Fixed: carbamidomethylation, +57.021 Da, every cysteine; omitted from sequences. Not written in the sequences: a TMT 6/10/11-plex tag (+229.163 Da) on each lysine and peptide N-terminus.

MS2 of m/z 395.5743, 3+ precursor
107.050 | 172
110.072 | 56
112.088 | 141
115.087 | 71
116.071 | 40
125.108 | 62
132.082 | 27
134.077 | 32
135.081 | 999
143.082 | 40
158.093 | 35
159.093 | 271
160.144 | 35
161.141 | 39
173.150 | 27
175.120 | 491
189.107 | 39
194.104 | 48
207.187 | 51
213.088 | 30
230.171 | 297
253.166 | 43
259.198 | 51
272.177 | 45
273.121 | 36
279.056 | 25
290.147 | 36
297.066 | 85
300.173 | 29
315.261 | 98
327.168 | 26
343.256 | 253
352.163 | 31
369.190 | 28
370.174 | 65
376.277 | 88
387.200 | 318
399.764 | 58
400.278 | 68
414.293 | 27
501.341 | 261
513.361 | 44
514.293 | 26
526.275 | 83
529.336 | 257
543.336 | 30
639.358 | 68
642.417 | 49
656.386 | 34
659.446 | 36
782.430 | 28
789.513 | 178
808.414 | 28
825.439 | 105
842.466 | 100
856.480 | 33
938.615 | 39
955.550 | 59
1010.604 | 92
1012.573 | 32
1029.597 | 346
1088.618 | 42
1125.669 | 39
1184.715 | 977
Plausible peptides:
#1 LWLRPDR | 60%
#2 IWLRPDR | 40%
The sequence fits with Ile and with Leu.
Neutral mass: 1183.701 Da
What each peak is under the best match: 112.088 -> imm(R-NH3); 158.093 -> y1-NH3; 159.093 -> imm(W); 175.120 -> y1; 194.104 -> y3 2+; 230.171 -> cleaved tag; 273.121 -> y2-NH3; 290.147 -> y2; 315.261 -> a1; 343.256 -> b1; 369.190 -> y3-H2O; 370.174 -> y3-NH3; 387.200 -> y3; 399.764 -> b4 2+; 501.341 -> a2; 526.275 -> y4-NH3; 529.336 -> b2; 639.358 -> y5-NH3; 642.417 -> b3; 656.386 -> y5; 825.439 -> y6-NH3; 842.466 -> y6; 1010.604 -> b6; 1184.715 -> parent

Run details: Sample from Cupriavidus necator H16. Conditions of this sample: strain: H16; material: cells. The proteins underwent trypsin digestion. Mass spectrometer: Q Exactive. Fragment peaks have been charge-reduced to 1+ wherever their charge could be determined.